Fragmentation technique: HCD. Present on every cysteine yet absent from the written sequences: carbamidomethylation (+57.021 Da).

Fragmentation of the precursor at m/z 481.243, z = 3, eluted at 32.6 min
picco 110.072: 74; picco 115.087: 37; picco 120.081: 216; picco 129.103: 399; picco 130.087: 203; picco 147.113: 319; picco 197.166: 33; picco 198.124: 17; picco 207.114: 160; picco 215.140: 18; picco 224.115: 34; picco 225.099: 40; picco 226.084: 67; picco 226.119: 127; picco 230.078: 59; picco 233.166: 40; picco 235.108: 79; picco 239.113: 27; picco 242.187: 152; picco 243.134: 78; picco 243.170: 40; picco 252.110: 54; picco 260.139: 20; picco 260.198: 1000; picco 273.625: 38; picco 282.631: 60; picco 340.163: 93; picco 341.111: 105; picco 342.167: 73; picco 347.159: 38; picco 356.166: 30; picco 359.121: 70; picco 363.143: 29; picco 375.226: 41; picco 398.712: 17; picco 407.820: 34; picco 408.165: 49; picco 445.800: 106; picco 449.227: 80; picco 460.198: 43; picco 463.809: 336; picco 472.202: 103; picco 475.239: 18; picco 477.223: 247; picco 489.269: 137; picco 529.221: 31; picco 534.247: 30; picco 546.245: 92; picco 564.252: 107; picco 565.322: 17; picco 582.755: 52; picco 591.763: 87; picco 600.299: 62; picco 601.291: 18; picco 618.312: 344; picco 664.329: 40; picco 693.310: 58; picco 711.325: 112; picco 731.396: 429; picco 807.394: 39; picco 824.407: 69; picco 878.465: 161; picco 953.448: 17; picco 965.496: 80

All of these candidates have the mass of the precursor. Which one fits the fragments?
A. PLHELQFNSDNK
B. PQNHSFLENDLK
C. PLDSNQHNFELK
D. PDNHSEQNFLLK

Option B.

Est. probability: 0.99
Fragment ions: 147.113 (y1 +K); 260.198 (y2 +L); 375.226 (y3 +D); 489.269 (y4 +N); 618.312 (y5 +E); 731.396 (y6 +L); 878.465 (y7 +F); 965.496 (y8 +S); 226.119 (b2 +PQ); 340.163 (b3 +N); 477.223 (b4 +H); 239.113 (b4++); 564.252 (b5 +S); 282.631 (b5++); 711.325 (b6 +F); 356.166 (b6++); 824.407 (b7 +L); 953.448 (b8 +E); 534.247 (b9++ +N); 591.763 (b10++ +D); 129.103 (y1-H2O); 130.087 (y1-NH3); 242.187 (y2-H2O); 243.170 (y2-NH3); 600.299 (y5-H2O); 601.291 (y5-NH3); 460.198 (b4-NH3); 546.245 (b5-H2O); 273.625 (b5-H2O++); 693.310 (b6-H2O); 347.159 (b6-H2O++); 582.755 (b10-H2O++); 198.124 (a2); 449.227 (a4); 475.239 (p-H2O+++); 207.114 (int. SF-CO); 215.140 (int. LE-CO); 224.115 (int. NH-CO); 225.099 (int. HS); 230.078 (int. ND); 235.108 (int. SF); 243.134 (int. LE); 252.110 (int. NH); 341.111 (int. END-H2O); 359.121 (int. END); 472.202 (int. LEND); 110.072 (immonium H); 120.081 (immonium F)